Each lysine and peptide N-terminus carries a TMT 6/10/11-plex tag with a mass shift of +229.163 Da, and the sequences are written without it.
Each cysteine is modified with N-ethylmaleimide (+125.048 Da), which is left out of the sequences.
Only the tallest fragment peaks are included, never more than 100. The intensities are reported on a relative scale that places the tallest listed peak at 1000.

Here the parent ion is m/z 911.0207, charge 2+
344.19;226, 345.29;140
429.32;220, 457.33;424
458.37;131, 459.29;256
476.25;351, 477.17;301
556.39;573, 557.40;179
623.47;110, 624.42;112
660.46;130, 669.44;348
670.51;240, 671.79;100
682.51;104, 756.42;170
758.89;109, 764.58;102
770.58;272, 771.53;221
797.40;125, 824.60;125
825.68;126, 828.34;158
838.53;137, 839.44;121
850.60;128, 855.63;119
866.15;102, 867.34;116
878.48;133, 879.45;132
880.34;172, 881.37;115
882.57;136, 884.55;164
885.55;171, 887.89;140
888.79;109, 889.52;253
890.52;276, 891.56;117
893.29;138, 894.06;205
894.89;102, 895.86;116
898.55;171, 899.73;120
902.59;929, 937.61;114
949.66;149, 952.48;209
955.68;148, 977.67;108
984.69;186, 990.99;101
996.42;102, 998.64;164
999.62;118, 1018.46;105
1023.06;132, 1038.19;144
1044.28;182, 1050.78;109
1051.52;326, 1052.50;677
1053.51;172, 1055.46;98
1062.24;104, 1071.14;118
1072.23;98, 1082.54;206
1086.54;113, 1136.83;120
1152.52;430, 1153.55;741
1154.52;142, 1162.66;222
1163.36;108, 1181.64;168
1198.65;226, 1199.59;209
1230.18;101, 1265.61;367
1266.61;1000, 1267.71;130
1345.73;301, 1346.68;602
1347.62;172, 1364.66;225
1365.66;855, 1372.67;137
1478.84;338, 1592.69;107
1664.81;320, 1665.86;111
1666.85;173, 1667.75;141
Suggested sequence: NIVLTGGNSLFPGFR (firm, 99%)
Monoisotopic mass: 1820.0148 Da
Mass error: +6.6 ppm
Bond coverage: 9 of 14
From protein: Actin-related protein 6 (Actr6, Q9D864)
Protein positions: 316-330
Stretches of unproven order: S9-L10, P12-R15
Marked peaks: 556.39 -> b3, 1152.52 -> y11, 457.33 -> b2, 1265.61 -> y12, 476.25 -> y4, 669.44 -> b4, 1051.52 -> y10, 1345.73 -> b11, 770.58 -> b5, 344.19 -> b1, 1198.65 -> b10, 1364.66 -> y13, 429.32 -> a2, 1199.59 -> b10 isotope, 557.40 -> b3 isotope, 1181.64 -> b10-NH3, 998.64 -> b8, 884.55 -> b7, 458.37 -> b2 isotope, 999.62 -> b8 isotope, 937.61 -> y8

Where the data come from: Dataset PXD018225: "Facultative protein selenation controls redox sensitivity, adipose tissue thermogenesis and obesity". The material is from Mus musculus. Cleaved with trypsin. Fragmentation by CID; spectra measured on LTQ Orbitrap Velos. Fragments were measured at unit resolution, so match them within 0.5 m/z.